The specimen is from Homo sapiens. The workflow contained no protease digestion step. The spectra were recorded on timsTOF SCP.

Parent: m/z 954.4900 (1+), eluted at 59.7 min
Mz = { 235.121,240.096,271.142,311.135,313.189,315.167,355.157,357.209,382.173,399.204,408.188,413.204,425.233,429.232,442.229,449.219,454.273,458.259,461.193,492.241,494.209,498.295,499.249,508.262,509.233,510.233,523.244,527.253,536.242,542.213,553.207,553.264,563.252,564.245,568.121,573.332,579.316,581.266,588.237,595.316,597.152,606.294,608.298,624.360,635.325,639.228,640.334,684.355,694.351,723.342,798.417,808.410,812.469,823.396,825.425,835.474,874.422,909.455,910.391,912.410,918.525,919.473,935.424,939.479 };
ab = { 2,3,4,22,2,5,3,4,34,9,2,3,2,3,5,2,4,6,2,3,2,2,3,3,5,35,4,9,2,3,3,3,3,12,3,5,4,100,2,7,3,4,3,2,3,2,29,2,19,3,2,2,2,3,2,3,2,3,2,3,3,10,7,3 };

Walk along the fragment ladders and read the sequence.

The precursor is at m/z 954.4900, its charge is 1+, and its neutral mass is 953.483 Da.

b ladder as read from the N-terminus, with a proton (1.007) as the base:
b 240.096: +239.089 = a stretch that the mass alone does not identify
b 311.135: +71.039 = A
b 382.173: +71.038 = A
b 510.233: +128.060 = Q
b 581.266: +71.033 = A
b 694.351: +113.085 = L/I
b 823.396: +129.045 = E
Mass difference, last b ion to MH+ minus H2O: 113.08 = L/I

Reading, N- to C-terminus: <gap 239.089>AAQALEL (unresolved stretches are given as masses). Mass does not tell L from I, so L stands for either.

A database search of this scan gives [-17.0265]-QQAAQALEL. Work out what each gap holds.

[-17.0265]-QQ weighs 239.091, for the gap of 239.089.
The whole peptide comes to 953.482 Da, against 953.483 measured.

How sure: secure
Annotation: {"240.096": "b2+", "271.142": "int(QAA)", "311.135": "b3+", "313.189": "int(QAL)", "382.173": "b4+", "399.204": "int(QAAQ)", "442.229": "int(QALE)", "510.233": "b5+", "563.252": "b6-H2O+", "564.245": "b6-NH3+", "573.332": "y5+", "581.266": "b6+", "694.351": "b7+", "823.396": "b8+"}